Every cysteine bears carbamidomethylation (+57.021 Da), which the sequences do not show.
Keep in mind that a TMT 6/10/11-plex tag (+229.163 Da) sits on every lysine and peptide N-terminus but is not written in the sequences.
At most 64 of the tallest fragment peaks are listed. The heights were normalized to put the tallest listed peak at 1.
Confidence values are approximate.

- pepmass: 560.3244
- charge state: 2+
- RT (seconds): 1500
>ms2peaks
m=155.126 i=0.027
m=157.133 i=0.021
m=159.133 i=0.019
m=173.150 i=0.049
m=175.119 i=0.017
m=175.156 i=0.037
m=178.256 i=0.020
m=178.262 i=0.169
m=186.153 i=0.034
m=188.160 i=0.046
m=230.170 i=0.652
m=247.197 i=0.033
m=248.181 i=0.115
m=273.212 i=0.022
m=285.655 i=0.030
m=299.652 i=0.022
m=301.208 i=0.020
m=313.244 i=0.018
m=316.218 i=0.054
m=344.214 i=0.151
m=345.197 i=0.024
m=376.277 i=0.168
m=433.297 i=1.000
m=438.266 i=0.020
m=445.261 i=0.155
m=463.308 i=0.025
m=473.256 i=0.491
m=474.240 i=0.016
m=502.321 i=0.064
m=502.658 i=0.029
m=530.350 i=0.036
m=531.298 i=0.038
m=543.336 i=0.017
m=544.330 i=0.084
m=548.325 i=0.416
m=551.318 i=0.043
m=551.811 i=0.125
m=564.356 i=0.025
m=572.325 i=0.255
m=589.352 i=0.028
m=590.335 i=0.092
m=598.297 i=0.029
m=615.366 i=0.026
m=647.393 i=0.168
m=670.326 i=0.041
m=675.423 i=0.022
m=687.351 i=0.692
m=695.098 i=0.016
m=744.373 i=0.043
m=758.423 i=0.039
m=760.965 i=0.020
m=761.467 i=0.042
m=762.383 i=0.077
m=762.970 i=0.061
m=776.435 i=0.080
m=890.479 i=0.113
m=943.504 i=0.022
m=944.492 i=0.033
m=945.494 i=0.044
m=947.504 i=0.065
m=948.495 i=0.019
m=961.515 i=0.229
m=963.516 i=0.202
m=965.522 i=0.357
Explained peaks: 376.277 y1, 433.297 y2, 548.325 y3, 301.208 b1, 572.325 b4, 687.351 b5, 744.373 b6, 531.298 y3-NH3, 273.212 a1, 544.330 a4, 551.318 p-H2O++, 551.811 p-NH3++, 230.170 intact tag
Proposed peptides: {"AAAEDGK": "70%", "something unlisted": "30%"}
Measured neutral mass: 1118.634 Da

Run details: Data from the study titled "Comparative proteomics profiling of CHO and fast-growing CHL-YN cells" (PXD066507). Sample organism: Cricetulus griseus. Digestion protease: trypsin. MS instrument: Orbitrap Fusion Lumos | fragmentation: HCD.